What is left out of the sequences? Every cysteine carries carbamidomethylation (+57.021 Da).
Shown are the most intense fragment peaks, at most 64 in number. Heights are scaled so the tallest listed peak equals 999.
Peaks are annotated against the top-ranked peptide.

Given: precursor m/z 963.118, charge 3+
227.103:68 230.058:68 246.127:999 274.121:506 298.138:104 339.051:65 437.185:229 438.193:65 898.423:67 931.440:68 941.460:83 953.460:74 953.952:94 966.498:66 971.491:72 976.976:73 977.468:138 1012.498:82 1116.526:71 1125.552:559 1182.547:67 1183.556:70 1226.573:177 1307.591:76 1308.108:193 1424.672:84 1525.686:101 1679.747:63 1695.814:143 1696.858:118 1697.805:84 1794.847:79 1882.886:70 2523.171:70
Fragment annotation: internal PE (227.103), a2 (246.127), b2 (274.121), internal PEA (298.138), b3 (437.185), y17++ (941.460), y8 (966.498), y18++ (976.976), y18++ 13C (977.468), y19++ (1012.498), y21-H2O++ (1116.526), y21++ (1125.552), y12 (1424.672), y13 (1525.686), y15 (1695.814)
Top hit: CIYSNPEAASVGLTEEEAKQNGYQTK
Chance of being right: 90%
Share of listed intensity explained: 67%; Bonds covered: 10 of 25; Order taken from the database: C1-I2, S4-N5, P6-E7, S10-V11, G12-L13, E15-A18, K19-K26

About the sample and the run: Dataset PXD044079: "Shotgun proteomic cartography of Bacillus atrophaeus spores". Species of origin: Bacillus atrophaeus ATCC 9372. The proteins had been digested by trypsin. Instrument: Q Exactive HF.